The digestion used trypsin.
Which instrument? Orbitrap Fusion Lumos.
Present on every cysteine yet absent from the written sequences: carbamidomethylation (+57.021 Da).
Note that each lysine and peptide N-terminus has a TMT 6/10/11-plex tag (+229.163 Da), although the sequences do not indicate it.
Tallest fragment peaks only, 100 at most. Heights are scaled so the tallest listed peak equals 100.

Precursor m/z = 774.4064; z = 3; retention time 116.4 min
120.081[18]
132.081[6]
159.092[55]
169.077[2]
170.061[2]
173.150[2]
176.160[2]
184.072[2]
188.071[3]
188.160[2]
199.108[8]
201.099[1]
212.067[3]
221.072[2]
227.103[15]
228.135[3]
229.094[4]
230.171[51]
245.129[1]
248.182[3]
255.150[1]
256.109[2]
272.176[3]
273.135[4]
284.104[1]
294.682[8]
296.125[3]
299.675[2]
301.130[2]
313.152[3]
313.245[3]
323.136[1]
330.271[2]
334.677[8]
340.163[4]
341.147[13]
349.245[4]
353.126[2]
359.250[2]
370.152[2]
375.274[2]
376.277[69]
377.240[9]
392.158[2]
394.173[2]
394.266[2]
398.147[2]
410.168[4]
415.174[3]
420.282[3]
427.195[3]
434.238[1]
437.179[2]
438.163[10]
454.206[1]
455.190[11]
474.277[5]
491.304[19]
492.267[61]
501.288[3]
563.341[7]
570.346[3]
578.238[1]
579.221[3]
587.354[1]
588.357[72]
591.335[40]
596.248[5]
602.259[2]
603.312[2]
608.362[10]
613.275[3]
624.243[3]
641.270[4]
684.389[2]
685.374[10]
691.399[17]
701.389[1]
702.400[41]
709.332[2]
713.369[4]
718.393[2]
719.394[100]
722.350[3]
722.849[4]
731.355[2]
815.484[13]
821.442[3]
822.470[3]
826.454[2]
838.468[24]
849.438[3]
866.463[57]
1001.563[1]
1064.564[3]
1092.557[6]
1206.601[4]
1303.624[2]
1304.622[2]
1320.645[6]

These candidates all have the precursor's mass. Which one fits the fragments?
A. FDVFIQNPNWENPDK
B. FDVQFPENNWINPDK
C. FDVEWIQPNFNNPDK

FDVQFPENNWINPDK, candidate B.

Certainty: high, 99%
Assigned peaks: 120.081: immonium F, 159.092: immonium W, 199.108: internal PE-CO, 201.099: internal NN-CO, 227.103: internal PE, 228.135: internal VQ, 229.094: internal NN, 230.171: whole tag, 245.129: internal FP, 273.135: internal NW-CO, 294.682: y3^2, 301.130: internal NW, 323.136: internal PEN-H2O, 341.147: internal PEN, 349.245: a1, 359.250: y1-NH3, 376.277: y1, 377.240: b1, 415.174: internal NNW, 455.190: internal PENN, 474.277: y2-NH3, 491.304: y2, 492.267: b2, 501.288: y6^2, 563.341: a3, 570.346: y3-H2O, 588.357: y3, 591.335: b3, 641.270: internal PENNW, 684.389: y4-H2O, 685.374: y4-NH3, 691.399: a4, 701.389: b4-H2O, 702.400: y4, 719.394: b4, 815.484: y5, 838.468: a5, 849.438: b5-NH3, 866.463: b5, 1001.563: y6, 1064.564: a7, 1092.557: b7, 1206.601: b8, 1303.624: b9-NH3, 1304.622: b9-NH3 isotope, 1320.645: b9